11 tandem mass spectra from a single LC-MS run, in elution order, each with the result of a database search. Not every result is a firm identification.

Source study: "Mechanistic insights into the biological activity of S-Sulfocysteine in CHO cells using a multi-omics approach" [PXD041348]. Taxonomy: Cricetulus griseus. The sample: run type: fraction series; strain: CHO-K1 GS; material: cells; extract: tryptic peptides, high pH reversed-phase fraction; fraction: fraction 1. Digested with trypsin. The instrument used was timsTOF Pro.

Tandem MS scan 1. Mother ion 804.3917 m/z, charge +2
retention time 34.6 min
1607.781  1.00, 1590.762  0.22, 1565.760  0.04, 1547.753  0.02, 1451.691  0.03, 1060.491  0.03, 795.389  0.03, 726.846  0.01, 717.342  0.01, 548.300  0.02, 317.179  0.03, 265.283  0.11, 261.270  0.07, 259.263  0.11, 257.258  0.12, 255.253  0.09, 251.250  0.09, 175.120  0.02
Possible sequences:
1) [TMTpro]-QDNNWGREER | tentative
What each peak is:
- 175.120: y1 +R
- 1060.491: y8
- 548.300: b2 +[TMTpro]-QD
- 717.342: b9++
- 795.389: prec-H2O++
- 1607.781: prec

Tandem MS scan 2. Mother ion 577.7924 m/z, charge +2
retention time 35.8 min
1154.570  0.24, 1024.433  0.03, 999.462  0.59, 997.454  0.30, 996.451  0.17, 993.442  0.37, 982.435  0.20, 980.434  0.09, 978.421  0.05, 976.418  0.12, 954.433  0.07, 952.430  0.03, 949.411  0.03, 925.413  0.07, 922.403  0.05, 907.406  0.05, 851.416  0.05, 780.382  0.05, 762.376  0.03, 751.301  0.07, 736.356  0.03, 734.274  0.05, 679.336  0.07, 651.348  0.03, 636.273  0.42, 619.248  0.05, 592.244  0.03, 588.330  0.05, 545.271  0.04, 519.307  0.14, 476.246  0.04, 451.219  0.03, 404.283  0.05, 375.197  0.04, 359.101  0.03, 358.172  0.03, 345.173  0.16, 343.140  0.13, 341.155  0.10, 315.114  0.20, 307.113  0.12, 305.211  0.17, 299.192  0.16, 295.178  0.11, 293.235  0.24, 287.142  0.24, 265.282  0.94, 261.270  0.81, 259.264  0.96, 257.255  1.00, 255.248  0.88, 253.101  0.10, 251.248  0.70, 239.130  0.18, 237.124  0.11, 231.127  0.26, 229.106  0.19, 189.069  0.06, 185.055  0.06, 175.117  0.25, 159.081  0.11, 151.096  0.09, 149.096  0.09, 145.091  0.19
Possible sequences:
1) [TMTpro]-VDC[Carbamidomethyl]TAER | good
Explained intensity: 14%
What each peak is:
- 175.117: y1 +R
- 375.197: y3 +AE
- 476.246: y4 +T
- 636.273: y5 +C[Carbamidomethyl]
- 751.301: y6 +D
- 404.283: b1 +[TMTpro]-V
- 519.307: b2 +D
- 679.336: b3 +C[Carbamidomethyl]
- 780.382: b4 +T
- 851.416: b5 +A
- 358.172: y3-NH3
- 619.248: y5-NH3
- 734.274: y6-NH3
- 762.376: b4-H2O
- 651.348: a3
- 1154.570: prec
- 305.211: tag ion

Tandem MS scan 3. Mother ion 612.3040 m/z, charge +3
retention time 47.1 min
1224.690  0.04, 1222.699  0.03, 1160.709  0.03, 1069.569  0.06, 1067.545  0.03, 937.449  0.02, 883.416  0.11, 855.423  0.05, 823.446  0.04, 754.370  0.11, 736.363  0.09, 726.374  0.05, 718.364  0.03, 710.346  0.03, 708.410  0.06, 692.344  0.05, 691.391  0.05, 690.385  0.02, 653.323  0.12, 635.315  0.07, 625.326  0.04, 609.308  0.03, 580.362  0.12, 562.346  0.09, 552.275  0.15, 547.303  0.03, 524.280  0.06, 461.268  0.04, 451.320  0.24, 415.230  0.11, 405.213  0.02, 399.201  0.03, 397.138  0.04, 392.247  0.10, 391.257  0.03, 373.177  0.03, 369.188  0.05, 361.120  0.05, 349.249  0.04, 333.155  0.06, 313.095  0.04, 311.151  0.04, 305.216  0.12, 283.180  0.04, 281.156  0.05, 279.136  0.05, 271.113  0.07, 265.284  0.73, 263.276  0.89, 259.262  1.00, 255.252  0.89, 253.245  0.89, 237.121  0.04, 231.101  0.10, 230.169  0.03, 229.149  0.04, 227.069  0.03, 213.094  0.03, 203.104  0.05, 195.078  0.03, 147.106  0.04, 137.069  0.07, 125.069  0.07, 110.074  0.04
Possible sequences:
1) [TMTpro]-SC[Carbamidomethyl]TTEEDQEK[TMTpro] | firm
Explained intensity: 21%
What each peak is:
- 451.320: y1 +K[TMTpro]
- 580.362: y2 +E
- 823.446: y4 +DQ
- 392.247: b1 +[TMTpro]-S
- 552.275: b2 +C[Carbamidomethyl]
- 653.323: b3 +T
- 754.370: b4 +T
- 883.416: b5 +E
- 562.346: y2-H2O
- 691.391: y3-NH3
- 635.315: b3-H2O
- 736.363: b4-H2O
- 524.280: a2
- 625.326: a3
- 726.374: a4
- 855.423: a5
- 305.216: tag ion

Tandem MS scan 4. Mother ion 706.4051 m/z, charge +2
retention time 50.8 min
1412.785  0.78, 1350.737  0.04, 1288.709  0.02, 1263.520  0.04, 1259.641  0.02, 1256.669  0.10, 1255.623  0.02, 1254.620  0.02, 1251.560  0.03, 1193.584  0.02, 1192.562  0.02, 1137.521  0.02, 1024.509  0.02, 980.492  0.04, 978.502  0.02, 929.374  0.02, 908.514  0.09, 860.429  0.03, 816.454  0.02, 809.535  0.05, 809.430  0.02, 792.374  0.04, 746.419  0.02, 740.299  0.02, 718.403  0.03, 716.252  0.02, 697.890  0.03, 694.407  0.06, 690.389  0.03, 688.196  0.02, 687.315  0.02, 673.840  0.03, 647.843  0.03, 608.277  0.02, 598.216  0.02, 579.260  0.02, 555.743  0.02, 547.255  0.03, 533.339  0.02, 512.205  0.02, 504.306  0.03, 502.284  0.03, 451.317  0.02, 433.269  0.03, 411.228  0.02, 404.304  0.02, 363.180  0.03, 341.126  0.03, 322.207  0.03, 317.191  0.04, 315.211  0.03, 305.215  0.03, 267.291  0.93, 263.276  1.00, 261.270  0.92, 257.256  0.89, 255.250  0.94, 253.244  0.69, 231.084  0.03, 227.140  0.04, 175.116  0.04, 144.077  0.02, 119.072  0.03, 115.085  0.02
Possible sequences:
1) [TMTpro]-QAVDENK[TMTpro] | good
Explained intensity: 4%
What each peak is:
- 451.317: y1 +K[TMTpro]
- 694.407: y3 +EN
- 809.430: y4 +D
- 908.514: y5 +V
- 433.269: b1 +[TMTpro]-Q
- 504.306: b2 +A
- 718.403: b4 +VD
- 697.890: prec-NH3++
- 305.215: tag ion

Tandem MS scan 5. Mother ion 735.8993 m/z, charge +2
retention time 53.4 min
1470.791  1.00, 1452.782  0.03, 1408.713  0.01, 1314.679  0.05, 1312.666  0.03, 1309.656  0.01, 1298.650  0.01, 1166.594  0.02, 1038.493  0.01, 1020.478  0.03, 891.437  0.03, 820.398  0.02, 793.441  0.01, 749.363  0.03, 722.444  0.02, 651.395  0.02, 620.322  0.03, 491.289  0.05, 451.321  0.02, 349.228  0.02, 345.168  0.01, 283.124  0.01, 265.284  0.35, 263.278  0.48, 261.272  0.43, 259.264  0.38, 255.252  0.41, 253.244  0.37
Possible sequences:
1) [TMTpro]-ADEEAAEK[TMTpro] | good
Explained intensity: 30%
What each peak is:
- 451.321: y1 +K[TMTpro]
- 651.395: y3 +AE
- 722.444: y4 +A
- 620.322: b3 +[TMTpro]-ADE
- 749.363: b4 +E
- 820.398: b5 +A
- 891.437: b6 +A
- 1020.478: b7 +E
- 1470.791: prec

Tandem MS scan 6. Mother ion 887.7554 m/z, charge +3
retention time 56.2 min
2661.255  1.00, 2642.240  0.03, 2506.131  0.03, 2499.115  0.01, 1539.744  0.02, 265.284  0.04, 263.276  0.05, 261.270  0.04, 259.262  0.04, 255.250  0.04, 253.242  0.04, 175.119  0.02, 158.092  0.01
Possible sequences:
1) [TMTpro]-ETSRPSYEAVDSTQEANSTER | tentative
What each peak is:
- 175.119: y1 +R
- 1539.744: b11
- 158.092: y1-NH3
- 2661.255: prec

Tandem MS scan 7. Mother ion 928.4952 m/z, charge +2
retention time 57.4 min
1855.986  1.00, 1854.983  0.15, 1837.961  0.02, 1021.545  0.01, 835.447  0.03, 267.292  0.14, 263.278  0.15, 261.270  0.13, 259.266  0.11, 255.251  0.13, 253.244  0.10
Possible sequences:
1) [TMTpro]-SQSVEPESQEK[TMTpro] | tentative
What each peak is:
- 1021.545: y6
- 835.447: b5
- 1855.986: prec

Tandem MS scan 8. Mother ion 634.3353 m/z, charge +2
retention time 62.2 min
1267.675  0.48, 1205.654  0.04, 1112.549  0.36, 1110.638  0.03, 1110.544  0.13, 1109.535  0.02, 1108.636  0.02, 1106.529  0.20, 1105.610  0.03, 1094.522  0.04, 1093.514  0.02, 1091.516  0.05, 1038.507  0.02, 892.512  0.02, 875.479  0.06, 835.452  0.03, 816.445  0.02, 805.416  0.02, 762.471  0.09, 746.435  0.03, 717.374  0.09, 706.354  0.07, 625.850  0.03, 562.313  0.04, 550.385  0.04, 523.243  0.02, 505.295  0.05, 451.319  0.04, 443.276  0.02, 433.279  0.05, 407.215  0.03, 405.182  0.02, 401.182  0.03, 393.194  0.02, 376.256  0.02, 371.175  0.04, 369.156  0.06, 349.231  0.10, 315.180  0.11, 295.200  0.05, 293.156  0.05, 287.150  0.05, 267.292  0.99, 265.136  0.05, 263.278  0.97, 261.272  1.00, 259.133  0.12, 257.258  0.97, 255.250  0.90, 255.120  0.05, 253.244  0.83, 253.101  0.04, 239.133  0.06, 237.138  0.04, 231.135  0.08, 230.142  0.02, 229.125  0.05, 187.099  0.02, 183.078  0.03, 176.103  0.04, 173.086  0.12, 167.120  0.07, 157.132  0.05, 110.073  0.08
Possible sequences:
1) [TMTpro]-QEALEMSR | good
Explained intensity: 3%
What each peak is:
- 393.194: y3 +MSR
- 706.354: y6 +ALE
- 433.279: b1 +[TMTpro]-Q
- 562.313: b2 +E
- 746.435: b4 +AL
- 875.479: b5 +E

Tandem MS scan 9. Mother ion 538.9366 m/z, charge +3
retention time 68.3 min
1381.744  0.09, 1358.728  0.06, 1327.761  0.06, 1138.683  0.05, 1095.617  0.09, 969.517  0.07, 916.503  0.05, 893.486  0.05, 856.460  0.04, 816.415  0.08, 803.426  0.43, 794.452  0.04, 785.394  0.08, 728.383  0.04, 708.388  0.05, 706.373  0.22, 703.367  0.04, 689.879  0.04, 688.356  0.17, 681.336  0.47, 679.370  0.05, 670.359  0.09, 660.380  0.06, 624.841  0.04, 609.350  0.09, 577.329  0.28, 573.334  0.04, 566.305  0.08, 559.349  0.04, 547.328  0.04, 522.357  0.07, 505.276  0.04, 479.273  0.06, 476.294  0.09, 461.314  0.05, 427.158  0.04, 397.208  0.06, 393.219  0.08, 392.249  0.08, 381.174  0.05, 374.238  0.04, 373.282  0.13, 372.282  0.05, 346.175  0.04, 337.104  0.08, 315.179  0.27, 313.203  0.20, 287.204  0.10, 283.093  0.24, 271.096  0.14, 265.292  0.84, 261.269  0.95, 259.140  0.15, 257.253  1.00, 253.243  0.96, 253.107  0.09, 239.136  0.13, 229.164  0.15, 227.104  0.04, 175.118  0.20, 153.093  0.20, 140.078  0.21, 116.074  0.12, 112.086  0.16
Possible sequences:
1) [TMTpro]-SSSDMPETITSR | firm
Explained intensity: 22%
What each peak is:
- 175.118: y1 +R
- 577.329: y5
- 706.373: y6 +E
- 803.426: y7 +P
- 392.249: b1 +[TMTpro]-S
- 479.273: b2 +S
- 566.305: b3 +S
- 681.336: b4 +D
- 346.175: y3-NH3
- 688.356: y6-H2O
- 112.086: immonium R-NH3

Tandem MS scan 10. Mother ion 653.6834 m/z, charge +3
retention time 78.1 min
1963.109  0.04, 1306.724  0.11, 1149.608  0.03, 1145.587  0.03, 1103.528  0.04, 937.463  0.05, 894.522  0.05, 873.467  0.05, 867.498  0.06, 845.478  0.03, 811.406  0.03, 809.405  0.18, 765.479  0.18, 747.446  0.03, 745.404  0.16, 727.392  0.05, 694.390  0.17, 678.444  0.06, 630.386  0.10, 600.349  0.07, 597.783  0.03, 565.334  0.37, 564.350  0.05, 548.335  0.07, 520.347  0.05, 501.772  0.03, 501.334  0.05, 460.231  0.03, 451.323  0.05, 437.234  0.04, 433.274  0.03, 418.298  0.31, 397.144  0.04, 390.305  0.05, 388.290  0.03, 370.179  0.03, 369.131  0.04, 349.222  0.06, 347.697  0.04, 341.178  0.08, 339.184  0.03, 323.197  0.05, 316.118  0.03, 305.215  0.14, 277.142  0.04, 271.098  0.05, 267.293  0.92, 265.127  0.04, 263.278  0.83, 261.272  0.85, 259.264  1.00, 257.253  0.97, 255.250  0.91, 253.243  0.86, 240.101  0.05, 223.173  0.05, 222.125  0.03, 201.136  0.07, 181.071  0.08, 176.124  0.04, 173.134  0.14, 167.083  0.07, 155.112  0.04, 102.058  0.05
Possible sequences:
1) [TMTpro]-IM[Oxidation]EDQQESLNK[TMTpro] | good
Explained intensity: 17%
What each peak is:
- 451.323: y1 +K[TMTpro]
- 678.444: y3 +LN
- 765.479: y4 +S
- 894.522: y5 +E
- 418.298: b1 +[TMTpro]-I
- 565.334: b2 +M[Oxidation]
- 809.405: b4 +ED
- 937.463: b5 +Q
- 548.335: y2-NH3
- 501.334: b2-CH4SO
- 745.404: b4-CH4SO
- 873.467: b5-CH4SO
- 390.305: a1
- 305.215: tag ion

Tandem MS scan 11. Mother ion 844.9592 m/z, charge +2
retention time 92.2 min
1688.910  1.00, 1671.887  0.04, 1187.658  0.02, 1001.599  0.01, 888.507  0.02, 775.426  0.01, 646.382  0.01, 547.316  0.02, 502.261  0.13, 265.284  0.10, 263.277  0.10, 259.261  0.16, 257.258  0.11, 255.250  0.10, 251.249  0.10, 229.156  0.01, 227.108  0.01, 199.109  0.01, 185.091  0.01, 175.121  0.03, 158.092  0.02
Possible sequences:
1) [TMTpro]-NQVELIADPETR | good
Explained intensity: 63%
What each peak is:
- 175.121: y1 +R
- 502.261: y4 +PET
- 547.316: b2 +[TMTpro]-NQ
- 646.382: b3 +V
- 775.426: b4 +E
- 888.507: b5 +L
- 1001.599: b6 +I
- 1187.658: b8 +AD
- 158.092: y1-NH3
- 1688.910: prec